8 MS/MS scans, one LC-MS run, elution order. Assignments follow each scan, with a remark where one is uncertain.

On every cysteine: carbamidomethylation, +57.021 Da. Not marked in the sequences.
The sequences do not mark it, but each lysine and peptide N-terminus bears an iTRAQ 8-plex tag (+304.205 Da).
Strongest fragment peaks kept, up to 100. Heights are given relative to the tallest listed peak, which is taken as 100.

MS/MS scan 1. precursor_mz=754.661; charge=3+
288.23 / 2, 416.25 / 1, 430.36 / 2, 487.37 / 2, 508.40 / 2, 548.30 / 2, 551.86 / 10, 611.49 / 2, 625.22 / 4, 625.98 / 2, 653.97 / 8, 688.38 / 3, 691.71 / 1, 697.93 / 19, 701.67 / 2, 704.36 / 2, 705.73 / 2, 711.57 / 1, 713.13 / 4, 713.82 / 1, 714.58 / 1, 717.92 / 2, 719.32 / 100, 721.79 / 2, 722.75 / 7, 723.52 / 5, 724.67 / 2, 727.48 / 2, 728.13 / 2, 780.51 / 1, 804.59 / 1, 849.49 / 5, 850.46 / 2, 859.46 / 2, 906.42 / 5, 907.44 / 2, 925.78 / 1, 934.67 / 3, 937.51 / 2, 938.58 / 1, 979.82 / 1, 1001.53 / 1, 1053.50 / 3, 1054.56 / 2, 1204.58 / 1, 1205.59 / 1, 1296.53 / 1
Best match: NESSHGGEFGCSM(diox)EELR, fair, 80%; anything else, speculative, 20%
Fragment matches: 430.36 [b5^2+], 551.86 [b8^2+], 625.22 [b9^2+], 653.97 [b10^2+]

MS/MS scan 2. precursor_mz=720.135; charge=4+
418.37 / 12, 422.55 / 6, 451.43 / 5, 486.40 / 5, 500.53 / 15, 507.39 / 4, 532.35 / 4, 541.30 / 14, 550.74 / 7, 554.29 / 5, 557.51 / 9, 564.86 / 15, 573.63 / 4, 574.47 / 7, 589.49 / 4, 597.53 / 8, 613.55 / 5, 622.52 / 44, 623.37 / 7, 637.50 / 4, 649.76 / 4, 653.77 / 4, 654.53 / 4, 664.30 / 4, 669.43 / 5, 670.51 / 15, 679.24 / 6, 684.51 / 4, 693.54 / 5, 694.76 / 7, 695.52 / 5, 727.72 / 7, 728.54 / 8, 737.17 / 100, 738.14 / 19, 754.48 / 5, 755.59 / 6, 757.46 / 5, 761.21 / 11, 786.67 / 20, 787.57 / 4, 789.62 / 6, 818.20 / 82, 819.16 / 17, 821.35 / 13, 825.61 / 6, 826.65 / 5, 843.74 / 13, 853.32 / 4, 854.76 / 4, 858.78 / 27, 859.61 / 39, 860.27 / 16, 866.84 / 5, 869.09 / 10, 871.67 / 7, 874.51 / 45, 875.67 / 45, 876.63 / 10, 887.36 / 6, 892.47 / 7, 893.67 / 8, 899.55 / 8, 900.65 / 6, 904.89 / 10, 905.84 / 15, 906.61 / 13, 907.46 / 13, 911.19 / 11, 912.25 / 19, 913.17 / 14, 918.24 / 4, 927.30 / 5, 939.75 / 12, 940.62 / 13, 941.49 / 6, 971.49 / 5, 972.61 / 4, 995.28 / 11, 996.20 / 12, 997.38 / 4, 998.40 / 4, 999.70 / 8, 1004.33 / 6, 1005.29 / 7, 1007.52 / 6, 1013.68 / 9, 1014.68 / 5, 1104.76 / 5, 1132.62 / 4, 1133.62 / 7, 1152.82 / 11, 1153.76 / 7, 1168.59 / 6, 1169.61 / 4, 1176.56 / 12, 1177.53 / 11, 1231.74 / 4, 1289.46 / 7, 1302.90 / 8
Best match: IRPTVQEDGGDVIYRGFED(-h2o)GIVR, fair, 75%; IRPTVQEDGGDVIYRGFE(-h2o)DGIVR, speculative, 5%; anything else, speculative, 20%
The peaks do not settle the modification site.
Fragment matches, taking the likeliest candidate: 418.37 [b1], 500.53 [b6^2+], 541.30 [y5], 557.51 [b2-17], 564.86 [b7^2+], 574.47 [b2], 597.53 [y10^2+], 622.52 [b8^2+], 670.51 [y6], 737.17 [b11^2+], 761.21 [y13^2+], 786.67 [b12^2+], 789.62 [y14^2+], 818.20 [y15^2+], 869.09 [b21^3+], 871.67 [b5], 874.51 [y8], 999.70 [b6], 1152.82 [y21^2+], 1176.56 [y10-17], 1177.53 [y10-17 M+1], 1302.90 [b21^2+]

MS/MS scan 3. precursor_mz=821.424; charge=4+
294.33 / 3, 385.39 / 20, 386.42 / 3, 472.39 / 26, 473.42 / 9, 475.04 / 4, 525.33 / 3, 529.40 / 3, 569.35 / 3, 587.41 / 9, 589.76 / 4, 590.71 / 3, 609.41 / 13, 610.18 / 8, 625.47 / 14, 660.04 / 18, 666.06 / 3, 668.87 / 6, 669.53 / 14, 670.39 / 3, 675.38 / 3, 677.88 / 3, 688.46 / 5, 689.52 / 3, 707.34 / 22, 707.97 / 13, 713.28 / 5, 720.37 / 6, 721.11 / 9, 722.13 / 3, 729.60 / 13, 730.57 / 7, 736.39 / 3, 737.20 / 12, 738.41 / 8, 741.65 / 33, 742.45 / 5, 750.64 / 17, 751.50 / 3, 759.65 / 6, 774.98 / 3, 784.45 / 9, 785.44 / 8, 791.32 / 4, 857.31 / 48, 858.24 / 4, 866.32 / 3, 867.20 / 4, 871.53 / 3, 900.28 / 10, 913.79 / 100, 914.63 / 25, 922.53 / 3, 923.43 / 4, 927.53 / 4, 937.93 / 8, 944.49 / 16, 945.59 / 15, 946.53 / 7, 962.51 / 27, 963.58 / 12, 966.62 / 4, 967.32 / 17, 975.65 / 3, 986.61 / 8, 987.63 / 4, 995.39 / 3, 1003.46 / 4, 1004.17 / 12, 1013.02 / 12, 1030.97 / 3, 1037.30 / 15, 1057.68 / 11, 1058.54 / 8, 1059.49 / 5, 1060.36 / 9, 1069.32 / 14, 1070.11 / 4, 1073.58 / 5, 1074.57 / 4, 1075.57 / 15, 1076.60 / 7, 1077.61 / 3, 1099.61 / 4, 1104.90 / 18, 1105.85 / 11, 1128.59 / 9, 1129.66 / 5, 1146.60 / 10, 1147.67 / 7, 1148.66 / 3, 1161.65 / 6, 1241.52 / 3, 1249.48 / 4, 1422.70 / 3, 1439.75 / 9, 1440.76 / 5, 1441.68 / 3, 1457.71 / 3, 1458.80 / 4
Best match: no peptide assigned

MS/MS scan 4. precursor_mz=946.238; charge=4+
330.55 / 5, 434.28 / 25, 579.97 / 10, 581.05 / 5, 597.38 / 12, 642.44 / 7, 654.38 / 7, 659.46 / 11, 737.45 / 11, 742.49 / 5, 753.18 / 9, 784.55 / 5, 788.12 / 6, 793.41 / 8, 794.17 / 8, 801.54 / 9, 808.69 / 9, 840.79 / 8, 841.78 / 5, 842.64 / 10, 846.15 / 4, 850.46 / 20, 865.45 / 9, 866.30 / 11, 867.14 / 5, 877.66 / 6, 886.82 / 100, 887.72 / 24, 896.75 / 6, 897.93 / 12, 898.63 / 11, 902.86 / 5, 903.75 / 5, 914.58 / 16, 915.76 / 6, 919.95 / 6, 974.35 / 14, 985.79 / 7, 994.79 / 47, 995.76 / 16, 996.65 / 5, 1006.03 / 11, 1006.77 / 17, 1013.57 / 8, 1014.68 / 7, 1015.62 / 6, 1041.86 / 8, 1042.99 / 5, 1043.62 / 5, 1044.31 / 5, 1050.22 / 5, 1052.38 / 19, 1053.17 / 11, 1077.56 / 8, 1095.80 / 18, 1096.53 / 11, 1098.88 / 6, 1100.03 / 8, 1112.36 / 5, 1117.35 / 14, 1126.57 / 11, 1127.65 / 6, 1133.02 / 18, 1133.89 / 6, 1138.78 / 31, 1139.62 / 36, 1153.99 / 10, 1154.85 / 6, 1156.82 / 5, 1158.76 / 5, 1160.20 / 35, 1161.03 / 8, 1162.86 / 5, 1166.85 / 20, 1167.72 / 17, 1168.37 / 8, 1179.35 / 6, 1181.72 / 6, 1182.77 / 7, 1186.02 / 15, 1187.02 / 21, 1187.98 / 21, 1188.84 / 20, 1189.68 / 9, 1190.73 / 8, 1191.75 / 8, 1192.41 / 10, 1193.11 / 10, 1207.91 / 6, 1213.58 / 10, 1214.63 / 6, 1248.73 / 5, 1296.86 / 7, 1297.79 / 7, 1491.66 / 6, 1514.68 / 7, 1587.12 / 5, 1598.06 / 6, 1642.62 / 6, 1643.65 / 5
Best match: EYGM(ox)IYLGKDTN(deam)GENIAESLVAEGLASRR, good, 95%
Elemental formula: C149[13C]14H265N43[15N]2O55S | Matched intensity: 30% | Bonds covered: 13 of 28
Fragment matches: 434.28 [b1], 579.97 [y11^2+], 597.38 [b2], 642.44 [y6-17], 654.38 [b3], 659.46 [y6], 793.41 [y15^2+], 801.54 [b4], 840.79 [b9^2+], 886.82 [y17^2+], 897.93 [b10^2+], 914.58 [b5], 915.76 [b5 M+1], 994.79 [y19^2+ or y25^3+], 1006.03 [b12^2+], 1052.38 [y20^2+], 1077.56 [b6], 1117.35 [y28^3+], 1158.76 [y11], 1296.86 [y22^2+]

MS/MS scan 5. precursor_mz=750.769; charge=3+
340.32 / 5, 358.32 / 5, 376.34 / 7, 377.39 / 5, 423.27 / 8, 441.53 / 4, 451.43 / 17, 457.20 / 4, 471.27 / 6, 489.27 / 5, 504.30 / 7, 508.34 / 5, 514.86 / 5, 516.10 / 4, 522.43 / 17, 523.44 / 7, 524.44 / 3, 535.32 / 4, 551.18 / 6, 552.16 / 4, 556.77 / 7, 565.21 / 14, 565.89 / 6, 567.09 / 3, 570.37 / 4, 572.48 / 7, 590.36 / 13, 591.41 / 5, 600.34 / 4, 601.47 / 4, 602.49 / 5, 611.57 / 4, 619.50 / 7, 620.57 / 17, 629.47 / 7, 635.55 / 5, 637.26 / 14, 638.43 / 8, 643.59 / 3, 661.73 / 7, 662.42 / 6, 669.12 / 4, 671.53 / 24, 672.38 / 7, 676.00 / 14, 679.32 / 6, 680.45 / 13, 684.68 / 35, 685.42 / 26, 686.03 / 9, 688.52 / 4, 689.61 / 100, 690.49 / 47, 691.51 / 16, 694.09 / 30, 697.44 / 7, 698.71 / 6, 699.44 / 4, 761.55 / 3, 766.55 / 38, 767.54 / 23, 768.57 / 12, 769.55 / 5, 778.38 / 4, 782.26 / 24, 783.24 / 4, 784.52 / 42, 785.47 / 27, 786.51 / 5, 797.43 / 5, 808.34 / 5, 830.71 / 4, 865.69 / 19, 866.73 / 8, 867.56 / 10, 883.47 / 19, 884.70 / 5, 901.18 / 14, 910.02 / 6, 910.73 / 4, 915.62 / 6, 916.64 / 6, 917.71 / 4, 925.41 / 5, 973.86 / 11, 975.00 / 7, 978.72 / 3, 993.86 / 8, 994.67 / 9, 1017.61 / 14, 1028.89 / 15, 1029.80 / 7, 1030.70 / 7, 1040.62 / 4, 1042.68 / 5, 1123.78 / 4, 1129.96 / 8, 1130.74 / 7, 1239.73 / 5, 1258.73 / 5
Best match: ALTVPELT(-h2o)QQVFDAK, fair, 80%; anything else, speculative, 20%
Fragment matches: 376.34 [b1], 451.43 [y1], 489.27 [b2], 522.43 [y2], 523.44 [y2 M+1], 572.48 [b3-18], 590.36 [b3], 591.41 [b3 M+1], 620.57 [b9^2+], 637.26 [y3], 671.53 [b4-18], 672.38 [b4-18 M+1], 684.68 [b10^2+], 689.61 [b4], 690.49 [b4 M+1], 766.55 [y4-18], 767.54 [y4-18 M+1], 784.52 [y4], 785.47 [y4 M+1], 883.47 [y5], 915.62 [b6], 994.67 [y6-17], 1028.89 [b7], 1029.80 [b7 M+1], 1239.73 [b9]

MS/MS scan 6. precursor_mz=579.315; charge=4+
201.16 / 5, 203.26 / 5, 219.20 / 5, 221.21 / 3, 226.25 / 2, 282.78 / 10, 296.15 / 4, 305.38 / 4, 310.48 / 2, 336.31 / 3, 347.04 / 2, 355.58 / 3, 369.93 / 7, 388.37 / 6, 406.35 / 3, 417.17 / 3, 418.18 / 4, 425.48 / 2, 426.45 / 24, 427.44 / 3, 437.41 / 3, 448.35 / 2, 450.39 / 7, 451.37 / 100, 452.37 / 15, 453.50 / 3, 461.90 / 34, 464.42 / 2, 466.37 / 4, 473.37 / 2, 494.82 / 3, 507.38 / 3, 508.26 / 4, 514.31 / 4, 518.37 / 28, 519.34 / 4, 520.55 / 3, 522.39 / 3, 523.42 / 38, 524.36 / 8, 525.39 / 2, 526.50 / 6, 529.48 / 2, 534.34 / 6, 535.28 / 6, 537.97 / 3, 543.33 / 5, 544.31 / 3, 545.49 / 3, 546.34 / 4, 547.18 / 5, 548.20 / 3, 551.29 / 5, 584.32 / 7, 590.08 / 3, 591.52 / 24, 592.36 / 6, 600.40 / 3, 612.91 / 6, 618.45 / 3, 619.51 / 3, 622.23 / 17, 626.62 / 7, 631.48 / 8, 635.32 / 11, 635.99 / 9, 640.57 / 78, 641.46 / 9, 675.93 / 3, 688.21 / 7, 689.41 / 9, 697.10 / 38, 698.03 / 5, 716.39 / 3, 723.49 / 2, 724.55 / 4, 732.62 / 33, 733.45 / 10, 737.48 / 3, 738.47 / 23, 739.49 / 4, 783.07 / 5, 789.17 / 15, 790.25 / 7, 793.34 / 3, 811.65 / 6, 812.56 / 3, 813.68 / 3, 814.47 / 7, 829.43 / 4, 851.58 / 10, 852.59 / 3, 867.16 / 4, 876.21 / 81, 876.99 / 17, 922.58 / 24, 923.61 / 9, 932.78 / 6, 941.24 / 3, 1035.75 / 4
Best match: TQGFLALFSGDTGEIK and a sodium ion in place of a proton (+21.982 Da), position not fixed by the fragments, good, 90%
Fragment matches: 282.78 [y2^2+], 406.35 [b1], 426.45 [y5^2+ or b5^2+], 451.37 [y1], 452.37 [y1 M+1], 461.90 [b6^2+], 518.37 [b7^2+], 523.42 [y7^2+], 534.34 [b2], 591.52 [b3], 592.36 [b3 M+1], 631.48 [y9-18^2+], 635.32 [b9^2+], 640.57 [y9^2+], 697.10 [y10^2+], 732.62 [y11^2+ or b11^2+], 738.47 [b4], 739.49 [b4 M+1], 789.17 [y12^2+], 851.58 [y5 or b5], 876.21 [b14^2+], 922.58 [b6], 923.61 [b6 M+1], 1035.75 [b7]

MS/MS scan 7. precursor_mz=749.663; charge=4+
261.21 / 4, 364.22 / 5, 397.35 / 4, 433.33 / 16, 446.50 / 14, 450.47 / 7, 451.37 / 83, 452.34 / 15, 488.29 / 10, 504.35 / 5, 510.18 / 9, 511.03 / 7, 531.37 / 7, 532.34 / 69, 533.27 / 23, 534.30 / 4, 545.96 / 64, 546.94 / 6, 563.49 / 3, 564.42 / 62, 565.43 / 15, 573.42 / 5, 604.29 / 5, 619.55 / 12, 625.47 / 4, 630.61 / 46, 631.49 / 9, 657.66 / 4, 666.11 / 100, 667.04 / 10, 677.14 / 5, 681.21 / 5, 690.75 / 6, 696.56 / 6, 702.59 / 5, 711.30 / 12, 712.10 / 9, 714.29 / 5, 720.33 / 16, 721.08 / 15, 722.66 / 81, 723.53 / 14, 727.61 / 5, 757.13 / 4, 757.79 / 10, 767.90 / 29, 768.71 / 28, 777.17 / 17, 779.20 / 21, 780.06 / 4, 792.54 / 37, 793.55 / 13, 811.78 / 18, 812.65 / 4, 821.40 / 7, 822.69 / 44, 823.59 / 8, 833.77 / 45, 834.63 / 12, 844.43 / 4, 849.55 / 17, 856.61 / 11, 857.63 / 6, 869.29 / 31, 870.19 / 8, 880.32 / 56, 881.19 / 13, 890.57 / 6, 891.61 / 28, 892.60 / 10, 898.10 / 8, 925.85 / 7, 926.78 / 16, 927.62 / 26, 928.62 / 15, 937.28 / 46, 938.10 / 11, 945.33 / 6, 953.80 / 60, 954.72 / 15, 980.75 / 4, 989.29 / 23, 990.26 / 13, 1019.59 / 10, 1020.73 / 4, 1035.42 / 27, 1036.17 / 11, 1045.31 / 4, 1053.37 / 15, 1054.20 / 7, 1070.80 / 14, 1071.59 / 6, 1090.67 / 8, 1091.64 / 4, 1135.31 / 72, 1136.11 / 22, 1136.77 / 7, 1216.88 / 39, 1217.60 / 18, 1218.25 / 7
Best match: no confident match

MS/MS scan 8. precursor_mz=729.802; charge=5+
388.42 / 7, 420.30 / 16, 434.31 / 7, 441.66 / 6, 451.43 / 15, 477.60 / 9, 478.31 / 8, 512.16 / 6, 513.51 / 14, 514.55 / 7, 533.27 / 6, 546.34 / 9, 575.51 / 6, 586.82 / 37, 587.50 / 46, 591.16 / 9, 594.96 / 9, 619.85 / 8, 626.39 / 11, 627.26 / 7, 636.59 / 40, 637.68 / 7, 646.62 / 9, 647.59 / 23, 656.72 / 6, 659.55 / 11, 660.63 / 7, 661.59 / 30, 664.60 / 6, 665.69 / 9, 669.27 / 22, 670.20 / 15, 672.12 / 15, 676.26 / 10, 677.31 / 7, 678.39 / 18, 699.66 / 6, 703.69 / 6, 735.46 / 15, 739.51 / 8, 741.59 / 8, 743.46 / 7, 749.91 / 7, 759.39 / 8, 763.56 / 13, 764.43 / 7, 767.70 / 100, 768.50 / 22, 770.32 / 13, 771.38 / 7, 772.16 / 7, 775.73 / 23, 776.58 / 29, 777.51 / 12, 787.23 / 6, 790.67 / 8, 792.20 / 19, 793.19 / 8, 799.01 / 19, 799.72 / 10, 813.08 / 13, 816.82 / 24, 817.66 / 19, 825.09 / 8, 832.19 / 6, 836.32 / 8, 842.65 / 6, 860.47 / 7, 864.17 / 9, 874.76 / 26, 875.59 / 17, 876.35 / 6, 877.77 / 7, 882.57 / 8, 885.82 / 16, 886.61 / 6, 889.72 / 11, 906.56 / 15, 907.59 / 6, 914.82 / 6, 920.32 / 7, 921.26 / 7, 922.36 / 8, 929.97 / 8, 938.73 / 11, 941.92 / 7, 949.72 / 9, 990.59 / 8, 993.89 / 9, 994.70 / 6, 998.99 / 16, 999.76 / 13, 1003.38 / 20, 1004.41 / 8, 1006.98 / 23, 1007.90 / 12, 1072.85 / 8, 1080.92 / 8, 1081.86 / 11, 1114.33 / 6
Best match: DIQDLKFGVEQDVDM(diox)VFASFIRK, good, 85%; anything else, speculative, 15%
Elemental formula: C143[13C]21H262N39[15N]3O48S | Matched intensity: 20% | Bonds covered: 10 of 22
Fragment matches: 420.30 [b1], 451.43 [y1], 586.82 [y7^2+], 636.59 [y8^2+], 661.59 [b3 or b6^2+], 763.56 [b8^2+], 775.73 [y10^2+ or y17^3+], 776.58 [b4], 777.51 [b4 M+1], 813.08 [b9^2+], 825.09 [y11^2+], 882.57 [y12^2+], 889.72 [b5]

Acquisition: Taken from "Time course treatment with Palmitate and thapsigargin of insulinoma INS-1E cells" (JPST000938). The sample originates from Rattus rattus. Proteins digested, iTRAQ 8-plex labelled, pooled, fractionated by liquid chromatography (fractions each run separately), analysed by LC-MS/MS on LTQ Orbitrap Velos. Proteins were digested with trypsin. Spectra from LTQ Orbitrap Velos, fragmentation method CID. Fragment tolerance: 0.5 m/z.